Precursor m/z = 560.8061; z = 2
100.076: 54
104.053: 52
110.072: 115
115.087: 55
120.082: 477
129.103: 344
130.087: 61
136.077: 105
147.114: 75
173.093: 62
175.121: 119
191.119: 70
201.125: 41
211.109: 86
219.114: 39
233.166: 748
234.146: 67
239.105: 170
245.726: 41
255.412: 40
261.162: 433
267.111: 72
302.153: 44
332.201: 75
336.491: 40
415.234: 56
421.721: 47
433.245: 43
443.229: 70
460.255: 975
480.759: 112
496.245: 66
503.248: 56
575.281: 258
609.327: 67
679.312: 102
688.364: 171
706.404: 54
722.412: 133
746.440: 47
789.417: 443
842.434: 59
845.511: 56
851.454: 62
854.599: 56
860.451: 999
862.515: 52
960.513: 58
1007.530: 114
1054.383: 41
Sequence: LFATLDPTSR, confident
Modified residues: none
Calculated monoisotopic mass: 1119.5924 Da
Error: +4.7 ppm
Matched intensity: 68%
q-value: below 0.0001
Protein: GTPase HflX (hflX, A0A4P6HTN6)
Residues: 383-392
Neutral mass: 1119.598 Da
Fragment ions: 175.121 [y1], 460.255 [y4], 575.281 [y5], 688.364 [y6], 789.417 [y7], 860.451 [y8], 1007.530 [y9], 261.162 [b2], 332.201 [b3], 433.245 [b4], 443.229 [y4-NH3], 842.434 [y8-H2O], 421.721 [y8-H2O^2], 415.234 [b4-H2O], 233.166 [a2], 173.093 [internal-AT], 191.119 [internal-FA-CO], 219.114 [internal-FA], 120.082 [imm F]

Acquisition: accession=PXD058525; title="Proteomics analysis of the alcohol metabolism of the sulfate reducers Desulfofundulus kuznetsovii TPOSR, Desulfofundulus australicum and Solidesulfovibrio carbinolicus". Experimental condition: material: cells; genotype: wild type; treatment: electron donor: ethanol; dose: 20 mM; medium: sulfate basal medium with cobalt and vitamin B12; time: mid-exponential phase. The protease here was trypsin. Instrument used: Orbitrap Exploris 480. Fragmentation used: HCD.